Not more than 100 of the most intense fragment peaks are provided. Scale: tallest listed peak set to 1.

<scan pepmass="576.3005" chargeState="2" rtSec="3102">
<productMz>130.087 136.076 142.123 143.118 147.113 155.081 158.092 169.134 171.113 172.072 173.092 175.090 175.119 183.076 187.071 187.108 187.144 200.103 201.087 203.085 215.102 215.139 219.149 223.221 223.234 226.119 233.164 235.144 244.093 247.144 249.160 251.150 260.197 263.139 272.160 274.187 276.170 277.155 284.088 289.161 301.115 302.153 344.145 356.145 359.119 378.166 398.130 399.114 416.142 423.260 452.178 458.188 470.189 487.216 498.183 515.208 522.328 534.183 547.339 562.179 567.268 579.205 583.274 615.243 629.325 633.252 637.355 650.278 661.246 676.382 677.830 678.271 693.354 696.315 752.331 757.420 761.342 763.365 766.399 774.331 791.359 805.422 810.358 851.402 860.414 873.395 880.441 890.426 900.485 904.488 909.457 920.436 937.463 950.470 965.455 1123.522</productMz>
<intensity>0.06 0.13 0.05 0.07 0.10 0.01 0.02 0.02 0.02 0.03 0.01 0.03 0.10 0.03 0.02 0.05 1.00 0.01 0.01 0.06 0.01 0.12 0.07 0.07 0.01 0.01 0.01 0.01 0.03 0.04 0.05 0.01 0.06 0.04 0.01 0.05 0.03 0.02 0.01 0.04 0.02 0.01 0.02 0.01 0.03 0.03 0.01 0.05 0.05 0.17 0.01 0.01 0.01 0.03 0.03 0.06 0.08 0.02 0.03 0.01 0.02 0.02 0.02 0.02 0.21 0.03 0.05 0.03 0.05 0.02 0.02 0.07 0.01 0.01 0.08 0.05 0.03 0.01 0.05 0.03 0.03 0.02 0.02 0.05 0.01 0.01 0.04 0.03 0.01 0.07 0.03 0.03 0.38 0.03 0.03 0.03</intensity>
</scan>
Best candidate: TLGNEDVYIK - firm
Formula: C51H82N12O18; Mass error: -0.5 ppm; Intensity explained: 57%; Bond coverage: 8 of 9; Taxon: Cajanus cajan; Observed mass: 1150.586 Da
Explained peaks:
y1: 147.113
y2: 260.197
y3: 423.260
y4: 522.328
y5: 637.355
y6: 766.399
y7: 880.441
y8: 937.463
b2: 215.139
b3: 272.160
y1-NH3: 130.087
y8-NH3: 920.436
a2: 187.144
int LG-CO: 143.118
int LG: 171.113
int GN: 172.072
int DV-CO: 187.108
int DV: 215.102
int VY-CO: 235.144
int NE: 244.093
int YI-CO: 249.160
int VY: 263.139
int YI: 277.155
int GNE: 301.115
int EDV: 344.145
int NED: 359.119
int DVY: 378.166
int GNED: 416.142
int NEDV: 458.188
immonium Y: 136.076
Probable second peptide in the scan: AQAETGEIKGHYLNATAGTC(+57.02)EEMIKR/5 at m/z 576.48, with y1 175.119, b2 200.103, y4 547.339, y5 676.382, y6 805.422, y7 965.455, y9 1123.522

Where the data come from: The sample analysed here came from Cajanus cajan. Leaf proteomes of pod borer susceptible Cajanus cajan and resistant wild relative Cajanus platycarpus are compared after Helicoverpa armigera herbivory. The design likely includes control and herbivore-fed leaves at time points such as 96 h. Recorded for this sample: material: leaf. Proteins were proteolysed with trypsin. Acquisition was done on Q Exactive HF.